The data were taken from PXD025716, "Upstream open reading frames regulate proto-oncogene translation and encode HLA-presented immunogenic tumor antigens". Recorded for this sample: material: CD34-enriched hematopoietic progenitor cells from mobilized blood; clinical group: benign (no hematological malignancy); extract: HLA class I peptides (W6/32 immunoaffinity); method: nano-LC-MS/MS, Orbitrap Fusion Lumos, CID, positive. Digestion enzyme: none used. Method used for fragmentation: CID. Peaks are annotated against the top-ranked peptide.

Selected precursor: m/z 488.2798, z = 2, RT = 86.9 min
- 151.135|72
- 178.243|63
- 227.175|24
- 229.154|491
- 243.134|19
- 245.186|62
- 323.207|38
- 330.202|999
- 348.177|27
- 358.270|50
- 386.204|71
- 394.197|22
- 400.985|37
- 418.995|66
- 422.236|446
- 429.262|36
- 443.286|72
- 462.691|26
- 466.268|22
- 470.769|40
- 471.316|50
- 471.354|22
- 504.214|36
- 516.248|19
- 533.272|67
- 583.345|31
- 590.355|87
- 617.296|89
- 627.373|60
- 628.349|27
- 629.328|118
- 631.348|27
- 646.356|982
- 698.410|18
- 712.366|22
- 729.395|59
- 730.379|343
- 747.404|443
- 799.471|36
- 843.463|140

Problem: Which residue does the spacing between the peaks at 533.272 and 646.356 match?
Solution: Peak-to-peak difference 113.084; matches leucine or isoleucine (L/I), residue mass 113.084.

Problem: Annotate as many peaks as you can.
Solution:
330.202	y3
646.356	b6
229.154	y2
747.404	b7
730.379	b7-NH3
629.328	b6-NH3
590.355	y5
443.286	y4
386.204	b4
533.272	b5
729.395	b7-H2O
799.471	y7-H2O
628.349	b6-H2O
516.248	b5-NH3

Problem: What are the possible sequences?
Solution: SALNFLTPL
Confidence: firm, 99%
Alternatives: nothing close